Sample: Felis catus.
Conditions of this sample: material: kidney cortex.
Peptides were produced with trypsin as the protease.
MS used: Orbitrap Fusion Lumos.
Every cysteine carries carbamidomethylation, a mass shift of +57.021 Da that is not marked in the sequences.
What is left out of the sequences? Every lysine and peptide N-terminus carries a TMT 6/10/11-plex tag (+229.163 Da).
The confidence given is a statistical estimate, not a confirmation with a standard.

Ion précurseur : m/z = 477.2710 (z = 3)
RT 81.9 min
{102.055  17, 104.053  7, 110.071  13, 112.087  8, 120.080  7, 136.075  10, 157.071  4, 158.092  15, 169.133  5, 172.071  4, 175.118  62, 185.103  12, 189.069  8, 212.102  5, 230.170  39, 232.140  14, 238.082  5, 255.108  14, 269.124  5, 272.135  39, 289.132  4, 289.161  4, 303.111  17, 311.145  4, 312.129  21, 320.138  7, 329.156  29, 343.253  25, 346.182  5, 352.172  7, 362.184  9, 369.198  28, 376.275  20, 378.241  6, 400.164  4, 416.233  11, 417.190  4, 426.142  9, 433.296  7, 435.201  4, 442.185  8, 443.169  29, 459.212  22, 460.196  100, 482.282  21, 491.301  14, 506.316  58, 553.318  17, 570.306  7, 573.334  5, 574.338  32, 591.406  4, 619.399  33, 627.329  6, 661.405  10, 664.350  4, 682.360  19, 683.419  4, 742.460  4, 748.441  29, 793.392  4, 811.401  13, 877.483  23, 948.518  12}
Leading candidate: LYIEEALHGR
Estimated probability: 99%
Mods: only the fixed ones | Elemental formula: C62[13C]4H105N16[15N]O18 | Theoretical neutral mass: 1428.7928 Da | Error: -1.1 ppm | Matched intensity: 49% | Cleavages seen: 9 of 9 | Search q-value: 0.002 | From protein: glucuronosyltransferase (UGT3A2, A0ABI7Y1P7) | Position in protein: 93-102 | Neutral mass: 1428.791 Da | Peptide ends: one end was not made by the enzyme | Residues the ladder does not order: none
Annotation: 102.055 immonium E; 110.071 immonium H; 112.087 immonium R-NH3; 136.075 immonium Y; 158.092 y1-NH3; 175.118 y1; 185.103 y3++; 230.170 tag ion; 232.140 y2; 343.253 b1; 352.172 y3-NH3; 369.198 y3; 482.282 y4; 506.316 b2; 553.318 y5; 591.406 a3; 619.399 b3; 664.350 y6-H2O; 682.360 y6; 748.441 b4; 793.392 y7-H2O; 811.401 y7; 877.483 b5; 948.518 b6